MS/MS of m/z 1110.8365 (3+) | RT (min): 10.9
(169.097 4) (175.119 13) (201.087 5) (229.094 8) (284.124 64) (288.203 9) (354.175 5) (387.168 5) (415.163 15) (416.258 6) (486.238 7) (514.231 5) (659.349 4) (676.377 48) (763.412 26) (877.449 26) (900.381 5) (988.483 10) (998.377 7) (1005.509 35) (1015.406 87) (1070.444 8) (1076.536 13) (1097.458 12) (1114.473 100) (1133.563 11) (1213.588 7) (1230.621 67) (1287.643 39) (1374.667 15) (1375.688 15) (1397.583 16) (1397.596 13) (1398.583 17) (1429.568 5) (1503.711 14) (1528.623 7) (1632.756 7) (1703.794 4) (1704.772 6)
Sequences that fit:
  NNVGERDDDVPADMVAEESGPGAQNSPYQLR	very strong, 99%
Mods: none; Calculated mass: 3329.4855 Da; Intensity explained: 90%; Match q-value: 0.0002; Precursor neutral mass: 3329.488 Da; Order not shown by the fragments: V3-E5, R6-D8, P11-D13, P27-Y28
Fragment matches: 169.097 -> internal-PA, 175.119 -> y1, 201.087 -> internal-AE, 229.094 -> b2, 284.124 -> internal-PAD, 288.203 -> y2, 354.175 -> internal-PGAQ, 415.163 -> internal-PADM, 416.258 -> y3, 514.231 -> b5, 659.349 -> y5-NH3, 676.377 -> y5, 763.412 -> y6, 877.449 -> y7, 900.381 -> b8, 988.483 -> y8-NH3, 998.377 -> b9-NH3, 1005.509 -> y8, 1015.406 -> b9, 1076.536 -> y9, 1097.458 -> b10-NH3, 1114.473 -> b10, 1133.563 -> y10, 1213.588 -> y11-NH3, 1230.621 -> y11, 1287.643 -> y12, 1374.667 -> y13, 1397.596 -> b13, 1503.711 -> y14, 1528.623 -> b14, 1632.756 -> y15, 1703.794 -> y16

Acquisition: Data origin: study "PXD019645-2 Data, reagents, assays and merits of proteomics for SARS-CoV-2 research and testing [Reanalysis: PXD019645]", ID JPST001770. Proteins were proteolysed with trypsin. Instrument: Orbitrap Fusion Lumos.